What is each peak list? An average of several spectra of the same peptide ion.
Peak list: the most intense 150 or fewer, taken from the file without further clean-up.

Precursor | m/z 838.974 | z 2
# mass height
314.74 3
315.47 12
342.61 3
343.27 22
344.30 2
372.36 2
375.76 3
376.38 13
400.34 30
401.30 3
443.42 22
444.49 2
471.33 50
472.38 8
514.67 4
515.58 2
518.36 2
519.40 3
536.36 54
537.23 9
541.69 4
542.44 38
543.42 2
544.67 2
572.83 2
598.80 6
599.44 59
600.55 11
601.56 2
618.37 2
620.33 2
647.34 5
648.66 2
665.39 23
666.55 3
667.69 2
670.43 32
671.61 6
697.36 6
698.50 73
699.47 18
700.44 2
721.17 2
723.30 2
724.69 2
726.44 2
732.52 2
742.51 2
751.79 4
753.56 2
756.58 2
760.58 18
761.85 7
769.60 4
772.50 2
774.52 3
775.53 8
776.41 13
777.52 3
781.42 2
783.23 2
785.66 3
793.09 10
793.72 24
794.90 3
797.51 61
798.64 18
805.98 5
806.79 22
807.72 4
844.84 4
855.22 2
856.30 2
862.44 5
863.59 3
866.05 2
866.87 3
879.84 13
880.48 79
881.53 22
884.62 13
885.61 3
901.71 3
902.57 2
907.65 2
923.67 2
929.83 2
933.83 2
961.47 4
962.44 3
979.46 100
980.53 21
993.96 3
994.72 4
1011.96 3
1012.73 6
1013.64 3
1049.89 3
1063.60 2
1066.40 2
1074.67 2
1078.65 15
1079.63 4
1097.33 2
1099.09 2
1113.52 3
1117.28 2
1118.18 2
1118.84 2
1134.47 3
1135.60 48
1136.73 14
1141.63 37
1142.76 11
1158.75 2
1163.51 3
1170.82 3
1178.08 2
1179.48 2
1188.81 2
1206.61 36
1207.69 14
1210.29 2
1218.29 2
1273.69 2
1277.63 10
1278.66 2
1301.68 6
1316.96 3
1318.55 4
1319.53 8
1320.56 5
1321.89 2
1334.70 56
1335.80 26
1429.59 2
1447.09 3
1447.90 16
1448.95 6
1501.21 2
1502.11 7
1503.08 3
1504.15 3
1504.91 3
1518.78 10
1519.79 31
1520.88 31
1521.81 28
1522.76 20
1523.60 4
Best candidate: [+229.1629]-IGAAGVVSQEC[+57.0215]K[+229.1629]
Est. probability: 99%
Alternatives: none in contention
Modifications: a TMT 6/10/11-plex tag on the N-terminus, carbamidomethylation on C11 and a TMT 6/10/11-plex tag on K12
Calculated mass: 1675.9333 Da
Labelled peaks:
343.27: b1+
376.38: y1+
400.34: b2+
401.30: b2+ iso1
443.42: a3+
471.33: b3+
472.38: b3+ iso1
518.36: y2-H2O+
519.40: y2-NH3+
536.36: y2+
537.23: y2+ iso1
542.44: b4+
543.42: b4+ iso1
599.44: b5+
600.55: b5+ iso1
647.34: y3-H2O+
665.39: y3+
666.55: y3+ iso1
698.50: b6+
699.47: b6+ iso1
776.41: y4-NH3+
777.52: y4-NH3+ iso1
797.51: b7+
798.64: b7+ iso1
862.44: y5-H2O+
863.59: y5-H2O+ iso1
880.48: y5+
881.53: y5+ iso1
884.62: b8+
885.61: b8+ iso1
961.47: y6-H2O+
979.46: y6+
980.53: y6+ iso1
1012.73: b9+
1013.64: b9+ iso1
1078.65: y7+
1079.63: y7+ iso1
1135.60: y8+
1136.73: y8+ iso1
1141.63: b10+
1142.76: b10+ iso1
1206.61: y9+
1207.69: y9+ iso1
1273.69: a11+
1277.63: y10+
1278.66: y10+ iso1
1301.68: b11+
1334.70: y11+
1335.80: y11+ iso1

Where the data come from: The material is from Zea mays. How were the ions fragmented? By CID. Low-resolution MS/MS; allow 0.5 m/z on fragment masses.